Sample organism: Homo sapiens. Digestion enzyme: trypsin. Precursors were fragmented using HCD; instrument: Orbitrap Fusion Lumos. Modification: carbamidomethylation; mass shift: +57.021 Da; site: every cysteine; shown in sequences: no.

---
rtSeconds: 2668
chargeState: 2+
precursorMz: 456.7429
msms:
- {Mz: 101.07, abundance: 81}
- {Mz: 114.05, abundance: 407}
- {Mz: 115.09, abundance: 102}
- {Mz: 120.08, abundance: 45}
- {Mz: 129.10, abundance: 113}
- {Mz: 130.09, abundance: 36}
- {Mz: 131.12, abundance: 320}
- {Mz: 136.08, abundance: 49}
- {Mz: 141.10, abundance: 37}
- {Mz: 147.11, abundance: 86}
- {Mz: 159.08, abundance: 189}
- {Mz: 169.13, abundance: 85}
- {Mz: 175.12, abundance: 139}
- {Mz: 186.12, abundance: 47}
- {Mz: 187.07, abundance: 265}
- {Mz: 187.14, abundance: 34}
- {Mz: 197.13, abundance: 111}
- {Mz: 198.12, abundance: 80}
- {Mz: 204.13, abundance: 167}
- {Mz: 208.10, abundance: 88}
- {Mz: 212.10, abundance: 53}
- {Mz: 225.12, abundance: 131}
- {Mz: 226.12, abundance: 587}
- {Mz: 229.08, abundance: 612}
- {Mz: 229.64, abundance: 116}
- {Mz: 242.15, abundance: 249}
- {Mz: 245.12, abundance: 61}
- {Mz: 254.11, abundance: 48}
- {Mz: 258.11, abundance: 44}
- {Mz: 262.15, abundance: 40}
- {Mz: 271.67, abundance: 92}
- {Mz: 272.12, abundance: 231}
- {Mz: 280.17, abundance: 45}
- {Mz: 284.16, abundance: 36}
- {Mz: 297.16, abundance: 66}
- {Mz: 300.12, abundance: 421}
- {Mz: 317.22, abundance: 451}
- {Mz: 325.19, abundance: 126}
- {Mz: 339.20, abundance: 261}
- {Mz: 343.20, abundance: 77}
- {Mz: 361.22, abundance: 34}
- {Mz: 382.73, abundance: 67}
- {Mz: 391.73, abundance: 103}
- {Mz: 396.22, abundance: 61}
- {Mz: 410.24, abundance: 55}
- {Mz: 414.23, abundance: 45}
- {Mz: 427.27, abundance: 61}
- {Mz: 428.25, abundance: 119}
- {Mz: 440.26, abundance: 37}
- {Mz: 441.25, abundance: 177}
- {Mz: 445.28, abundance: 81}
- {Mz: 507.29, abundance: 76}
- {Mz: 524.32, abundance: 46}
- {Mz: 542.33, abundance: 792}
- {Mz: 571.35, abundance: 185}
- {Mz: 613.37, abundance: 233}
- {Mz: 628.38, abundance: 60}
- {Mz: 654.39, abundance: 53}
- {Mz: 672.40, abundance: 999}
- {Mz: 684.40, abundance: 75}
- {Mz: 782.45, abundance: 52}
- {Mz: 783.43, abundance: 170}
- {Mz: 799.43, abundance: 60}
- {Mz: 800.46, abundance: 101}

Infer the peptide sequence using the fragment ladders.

The neutral mass of the precursor (m/z 456.7429, 2+) is 911.471 Da.

Reading the y ions from the C-terminus, with water plus a proton (19.018) as the start:
y1 147.11: +128.09 = K
y2 204.13: +57.02 = G
y3 317.22: +113.09 = L/I
y4 445.28: +128.06 = Q
y5 542.33: +97.05 = P
y6 613.37: +71.04 = A
y7 684.40: +71.03 = A
y8 799.43: +115.03 = D
What is left from the last y ion to MH+: 113.05 = A with the terminal +42.01

We read the b series from the N-terminus, starting from a proton (1.007):
b1 114.05: +113.04 = A with the terminal +42.01
b2 229.08: +115.03 = D
b3 300.12: +71.04 = A

The sequence assigned to this spectrum is [Acetyl]-ADAAPQLGK, and its computed mass is 911.471 Da. The mass differences alone cannot distinguish L from I.

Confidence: almost certain, 99%
Peak identities: 101.07 Imm-Q, 114.05 b1, 129.10 y1-H2O, 130.09 y1-NH3, 147.11 y1, 186.12 y2-H2O, 204.13 y2, 229.08 b2, 258.11 int DAA, 271.67 y5^2, 272.12 a3, 297.16 int APQ, 300.12 b3, 317.22 y3, 339.20 int PQL, 396.22 int PQLG, 410.24 int APQL, 427.27 y4-H2O, 428.25 y4-NH3, 445.28 y4, 542.33 y5, 613.37 y6, 684.40 y7, 799.43 y8